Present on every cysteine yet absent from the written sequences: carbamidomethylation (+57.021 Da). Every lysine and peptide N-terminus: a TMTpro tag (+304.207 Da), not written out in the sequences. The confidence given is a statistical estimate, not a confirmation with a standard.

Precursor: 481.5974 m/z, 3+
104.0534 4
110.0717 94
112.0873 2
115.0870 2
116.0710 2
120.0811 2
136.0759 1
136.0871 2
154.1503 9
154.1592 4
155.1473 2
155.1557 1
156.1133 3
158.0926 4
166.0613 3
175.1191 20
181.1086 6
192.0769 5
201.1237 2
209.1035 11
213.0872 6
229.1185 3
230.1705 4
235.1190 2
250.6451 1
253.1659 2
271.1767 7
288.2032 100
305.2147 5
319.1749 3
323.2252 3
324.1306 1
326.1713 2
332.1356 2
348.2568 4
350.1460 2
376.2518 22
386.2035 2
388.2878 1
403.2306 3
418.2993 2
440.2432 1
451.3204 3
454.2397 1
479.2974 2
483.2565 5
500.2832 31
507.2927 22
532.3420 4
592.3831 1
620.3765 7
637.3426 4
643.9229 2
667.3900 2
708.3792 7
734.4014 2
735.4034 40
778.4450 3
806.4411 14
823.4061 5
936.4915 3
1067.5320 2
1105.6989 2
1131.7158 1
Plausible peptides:
1. AMLDAHPDIR (99%)
Molecular formula: C56[13C]7H104N16[15N]2O18S; Monoisotopic mass: 1441.7672 Da; Precursor mass error: +2.2 ppm; Matched intensity: 87%; Bonds covered: 9 of 9; Measured neutral mass: 1441.770 Da; Order not shown by the fragments: none
Annotation: imm. M (104.0534) | imm. H (110.0717) | imm. R-NH3 (112.0873) | y1-NH3 (158.0926) | y1 (175.1191) | int(AH-CO) (181.1086) | int(LD-CO) (201.1237) | int(AH) (209.1035) | int(PD) (213.0872) | int(LD) (229.1185) | int(HP) (235.1190) | y4^2 (250.6451) | y2-NH3 (271.1767) | y2 (288.2032) | cleaved tag (305.2147) | y5^2 (319.1749) | int(DAH) (324.1306) | int(PDI) (326.1713) | a1 (348.2568) | int(HPD) (350.1460) | b1 (376.2518) | y3-NH3 (386.2035) | y3 (403.2306) | a2 (479.2974) | y4-NH3 (483.2565) | y4 (500.2832) | b2 (507.2927) | a3 (592.3831) | b3 (620.3765) | y5 (637.3426) | y6 (708.3792) | b4 (735.4034) | a5 (778.4450) | b5 (806.4411) | y7 (823.4061) | y8 (936.4915) | y9 (1067.5320)

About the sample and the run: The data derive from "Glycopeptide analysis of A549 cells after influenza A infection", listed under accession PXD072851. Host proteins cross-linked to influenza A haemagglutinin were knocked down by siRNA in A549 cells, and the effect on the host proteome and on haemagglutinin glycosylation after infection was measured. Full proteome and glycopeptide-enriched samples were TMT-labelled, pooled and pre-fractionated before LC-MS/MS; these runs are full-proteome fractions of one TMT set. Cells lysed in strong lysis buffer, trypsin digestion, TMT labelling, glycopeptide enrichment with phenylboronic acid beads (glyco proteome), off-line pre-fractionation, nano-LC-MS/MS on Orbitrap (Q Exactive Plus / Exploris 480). Experimental condition: organism: Homo sapiens; influenza A virus; strain: A549; material: cells; fraction: F14. The digesting enzyme was trypsin. Fragmentation | HCD.